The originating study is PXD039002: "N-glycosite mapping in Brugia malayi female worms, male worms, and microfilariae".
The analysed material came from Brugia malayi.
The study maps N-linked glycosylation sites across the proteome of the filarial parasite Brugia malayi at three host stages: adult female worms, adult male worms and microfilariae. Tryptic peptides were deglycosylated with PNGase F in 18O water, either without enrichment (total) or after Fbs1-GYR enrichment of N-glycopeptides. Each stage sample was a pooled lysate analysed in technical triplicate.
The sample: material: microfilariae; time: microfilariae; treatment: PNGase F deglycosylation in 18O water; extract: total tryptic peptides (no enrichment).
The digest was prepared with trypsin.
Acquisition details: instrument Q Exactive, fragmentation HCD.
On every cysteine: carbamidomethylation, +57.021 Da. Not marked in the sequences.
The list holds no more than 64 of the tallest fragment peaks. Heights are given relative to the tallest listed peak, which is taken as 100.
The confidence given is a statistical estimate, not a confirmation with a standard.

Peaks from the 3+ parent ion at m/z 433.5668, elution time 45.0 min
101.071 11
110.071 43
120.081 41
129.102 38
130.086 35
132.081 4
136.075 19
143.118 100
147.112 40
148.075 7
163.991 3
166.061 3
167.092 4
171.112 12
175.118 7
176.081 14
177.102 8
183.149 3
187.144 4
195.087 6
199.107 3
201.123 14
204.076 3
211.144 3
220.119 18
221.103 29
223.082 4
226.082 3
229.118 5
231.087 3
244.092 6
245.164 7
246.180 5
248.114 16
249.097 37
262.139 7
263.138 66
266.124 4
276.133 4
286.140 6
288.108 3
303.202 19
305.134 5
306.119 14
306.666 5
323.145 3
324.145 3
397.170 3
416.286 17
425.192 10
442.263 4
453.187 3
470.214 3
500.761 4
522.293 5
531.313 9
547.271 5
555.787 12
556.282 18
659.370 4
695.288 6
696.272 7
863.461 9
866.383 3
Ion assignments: y_1 +K 147.112 | y_2 +V 246.180 | y_3 +G 303.202 | y_4 +I 416.286 | y_5 +D 531.313 | y_6 +Q 659.370 | y_8 +GF 863.461 | y_9++ +H 500.761 | b_2 +GI 171.112 | y_1-H2O 129.102 | y_1-NH3 130.086 | y_10-H2O++ 555.787 | y_10-NH3++ 556.282 | b_8-NH3 866.383 | a_2 143.118 | internal-HG-CO 167.092 | internal-HG 195.087 | internal-DI-CO 201.123 | internal-DI 229.118 | internal-QD 244.092 | internal-QH 266.124 | internal-FQ 276.133 | internal-DIG 286.140 | internal-QHG 323.145 | internal-QHGF 470.214 | imm(Q) 101.071 | imm(H) 110.071 | imm(F) 120.081
Possible peptides: {"GIQHGFQDIGVK": 0.99}
PTMs: none; Elemental formula: C58H91N17O17; Precursor mass error: +0.5 ppm; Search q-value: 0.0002; Observed mass: 1297.679 Da; Stretches of unproven order: G1-I2, G5-F6